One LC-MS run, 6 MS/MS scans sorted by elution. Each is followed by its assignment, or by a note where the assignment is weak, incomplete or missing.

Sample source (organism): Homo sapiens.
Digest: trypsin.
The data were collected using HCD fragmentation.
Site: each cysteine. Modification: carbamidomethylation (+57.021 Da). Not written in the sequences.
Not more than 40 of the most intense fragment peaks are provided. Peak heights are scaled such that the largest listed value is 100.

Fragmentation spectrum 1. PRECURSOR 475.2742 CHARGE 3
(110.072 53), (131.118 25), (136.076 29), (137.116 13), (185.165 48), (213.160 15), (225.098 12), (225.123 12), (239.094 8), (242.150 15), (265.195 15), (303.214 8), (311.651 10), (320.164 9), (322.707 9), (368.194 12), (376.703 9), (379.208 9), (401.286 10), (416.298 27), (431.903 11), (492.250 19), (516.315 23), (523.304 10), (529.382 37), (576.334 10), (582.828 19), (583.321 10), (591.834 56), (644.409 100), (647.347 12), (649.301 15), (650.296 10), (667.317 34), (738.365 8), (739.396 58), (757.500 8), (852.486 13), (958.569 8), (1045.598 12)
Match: LQHSNSLDLLRK
Match confidence: 99%
Mods: none
Precursor error: +4.5 ppm
Backbone bonds with an ion: 8 of 11
Neutral mass: 1422.801 Da
Order taken from the database: L1-Q2, N5-S6, R11-K12
Ions assigned: y(2) = 303.21; y(3) = 416.30; y(4) = 529.38; y(4) 2+ = 265.20; y(5) = 644.41; y(5) 2+ = 322.71; y(6) = 757.50; y(8) = 958.57; y(9) = 1045.60; y(9) 2+ = 523.30; y(10) 2+ = 591.83; b(2) = 242.15; b(3) = 379.21; b(6) = 667.32; y(10)-H2O 2+ = 582.83; y(10)-NH3 2+ = 583.32; y(11)-NH3 2+ = 647.35; b(2)-NH3 = 225.12; b(6)-H2O = 649.30; int HS = 225.10; immonium H = 110.07

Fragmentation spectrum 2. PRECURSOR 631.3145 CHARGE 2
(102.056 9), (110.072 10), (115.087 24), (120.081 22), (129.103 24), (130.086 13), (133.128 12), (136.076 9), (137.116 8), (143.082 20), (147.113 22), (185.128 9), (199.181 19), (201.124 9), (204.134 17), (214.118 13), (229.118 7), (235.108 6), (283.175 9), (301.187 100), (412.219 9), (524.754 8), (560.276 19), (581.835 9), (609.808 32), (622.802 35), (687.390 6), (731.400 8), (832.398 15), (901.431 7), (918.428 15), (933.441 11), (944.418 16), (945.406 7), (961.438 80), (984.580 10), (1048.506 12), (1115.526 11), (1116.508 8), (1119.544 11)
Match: (+43.01)-VAFERGEEPGK
Match confidence: 99%
Mods: carbamylation on the N-terminus
Precursor error: +3.6 ppm
Backbone bonds with an ion: 7 of 10
Neutral mass: 1260.614 Da
Order taken from the database: E4-E7
Ions assigned: y(1) = 147.11; y(2) = 204.13; y(3) = 301.19; y(8) = 901.43; y(9) = 1048.51; y(9) 2+ = 524.75; y(10) = 1119.54; y(10) 2+ = 560.28; b(1) = 143.08; b(2) = 214.12; b(7) = 832.40; b(8) = 961.44; y(1)-H2O = 129.10; y(1)-NH3 = 130.09; y(3)-H2O = 283.18; y(4)-H2O = 412.22; b(8)-NH3 = 944.42; a(1) = 115.09; a(8) = 933.44; precursor-NH3 2+ = 622.80; immonium E = 102.06; immonium F = 120.08

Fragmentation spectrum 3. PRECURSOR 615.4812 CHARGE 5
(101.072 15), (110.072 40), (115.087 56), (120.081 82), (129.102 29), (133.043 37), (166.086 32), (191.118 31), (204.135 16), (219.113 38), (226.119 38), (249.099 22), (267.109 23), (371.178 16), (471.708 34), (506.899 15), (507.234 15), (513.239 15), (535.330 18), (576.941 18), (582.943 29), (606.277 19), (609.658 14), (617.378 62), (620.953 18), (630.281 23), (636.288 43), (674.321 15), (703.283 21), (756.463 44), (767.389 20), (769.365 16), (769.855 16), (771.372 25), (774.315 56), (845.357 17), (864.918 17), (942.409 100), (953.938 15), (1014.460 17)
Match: EHYLRPCVPCHSPLCPQPAACSHDGK
Match confidence: 90%
Mods: only the fixed ones
Precursor error: +3.9 ppm
Backbone bonds with an ion: 9 of 25
Neutral mass: 3072.370 Da
Order taken from the database: E1-H2, Y3-S12, P13-L14, P16-Q17, C21-D24, G25-K26
Ions assigned: y(2) = 204.14; y(6) = 703.28; y(7) = 774.32; y(8) = 845.36; y(9) = 942.41; y(9) 2+ = 471.71; y(14) 3+ = 513.24; b(2) = 267.11; b(14) 3+ = 582.94; b(15) 2+ = 953.94; b(15) 3+ = 636.29; y(1)-H2O = 129.10; b(2)-H2O = 249.10; immonium Q = 101.07; immonium H = 110.07; immonium C(cam) = 133.04

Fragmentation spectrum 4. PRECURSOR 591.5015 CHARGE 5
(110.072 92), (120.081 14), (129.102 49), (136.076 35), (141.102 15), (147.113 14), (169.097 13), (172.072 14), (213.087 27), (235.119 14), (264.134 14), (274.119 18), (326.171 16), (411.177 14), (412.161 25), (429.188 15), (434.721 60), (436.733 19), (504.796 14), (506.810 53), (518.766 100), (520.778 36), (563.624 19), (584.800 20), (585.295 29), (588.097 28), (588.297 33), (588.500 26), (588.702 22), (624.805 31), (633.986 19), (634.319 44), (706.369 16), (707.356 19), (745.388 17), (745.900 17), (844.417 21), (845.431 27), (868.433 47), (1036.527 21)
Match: QYHPVVHPLDLKYDPDPAPHMENLK
Match confidence: 90%
Mods: none
Precursor error: +4.0 ppm
Backbone bonds with an ion: 6 of 24
Neutral mass: 2952.471 Da
Order taken from the database: Q1-H3, P4-D14, P15-D16, P17-A18, P19-H20, M21-L24
Ions assigned: y(1) = 147.11; y(5) = 634.32; y(7) = 868.43; y(7) 2+ = 434.72; y(9) = 1036.53; y(9) 2+ = 518.77; y(11) 2+ = 624.81; b(3) = 429.19; y(1)-H2O = 129.10; b(2)-H2O = 274.12; b(3)-H2O = 411.18; b(3)-NH3 = 412.16; b(6)-H2O = 706.37; b(6)-NH3 = 707.36; b(7)-NH3 = 844.42; b(10)-H2O 2+ = 584.80; b(10)-NH3 2+ = 585.30; a(2) = 264.13; precursor-NH3 5+ = 588.10; int PA-CO = 141.10; int PA = 169.10; int DP = 213.09; int HP = 235.12; int PLD = 326.17; immonium H = 110.07; immonium Y = 136.08; precursor-NH3 5+ isotope = 588.30; precursor-NH3 5+ 2nd isotope = 588.50; precursor-NH3 5+ 3rd isotope = 588.70

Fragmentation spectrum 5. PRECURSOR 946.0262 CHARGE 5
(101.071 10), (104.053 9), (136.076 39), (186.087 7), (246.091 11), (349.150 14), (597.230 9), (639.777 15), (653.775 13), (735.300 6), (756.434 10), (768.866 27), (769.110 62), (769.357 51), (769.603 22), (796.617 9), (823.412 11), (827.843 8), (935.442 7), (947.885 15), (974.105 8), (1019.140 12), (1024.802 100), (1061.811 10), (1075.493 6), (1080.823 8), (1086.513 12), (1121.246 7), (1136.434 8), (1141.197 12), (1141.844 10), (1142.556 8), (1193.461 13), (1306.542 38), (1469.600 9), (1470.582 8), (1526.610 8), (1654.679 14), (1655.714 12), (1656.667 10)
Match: MNEEMRESEGLYGQPGDETYQDIFRDFSQMASNNPEKLNR
Match confidence: 60%
Neutral mass: 4725.095 Da
Ions assigned: y(6) = 756.43; y(26) 3+ = 1024.80; y(28) 3+ = 1086.51; b(2) = 246.09; b(9) = 1136.43; b(10) = 1193.46; b(10) 2+ = 597.23; b(11) = 1306.54; b(11) 2+ = 653.78; b(12) = 1469.60; b(12) 2+ = 735.30; b(13) = 1526.61; b(14) = 1654.68; b(14) 2+ = 827.84; int GQ = 186.09; int YGQ = 349.15; immonium Q = 101.07; immonium M = 104.05; immonium Y = 136.08

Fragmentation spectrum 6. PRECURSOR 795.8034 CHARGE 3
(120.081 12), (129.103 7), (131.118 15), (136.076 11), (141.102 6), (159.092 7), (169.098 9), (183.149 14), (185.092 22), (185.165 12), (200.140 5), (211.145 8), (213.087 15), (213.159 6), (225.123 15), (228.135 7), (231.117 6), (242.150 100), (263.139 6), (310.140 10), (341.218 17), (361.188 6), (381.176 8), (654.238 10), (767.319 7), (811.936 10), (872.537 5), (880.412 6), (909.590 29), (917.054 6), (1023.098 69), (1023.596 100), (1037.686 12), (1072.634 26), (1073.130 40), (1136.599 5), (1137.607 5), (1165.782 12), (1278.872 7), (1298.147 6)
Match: IQVPDYYDIIKKPIALNIIR
Match confidence: 90%
Mods: none
Precursor error: +2.2 ppm
Backbone bonds with an ion: 7 of 19
Neutral mass: 2384.388 Da
Order taken from the database: I1-Q2, P4-D5, Y6-I9, P13-R20
Ions assigned: y(8) = 909.59; y(9) = 1037.69; y(10) = 1165.78; y(11) = 1278.87; y(15) 2+ = 917.05; y(17) 2+ = 1023.10; y(18) 2+ = 1072.63; b(2) = 242.15; b(3) = 341.22; b(2)-NH3 = 225.12; int PI-CO = 183.15; int PD-CO = 185.09; int QV-CO = 200.14; int PI = 211.15; int PD = 213.09; int QV = 228.14; int PDYYD = 654.24; immonium Y = 136.08; y(17) 2+ isotope = 1023.60; y(18) 2+ isotope = 1073.13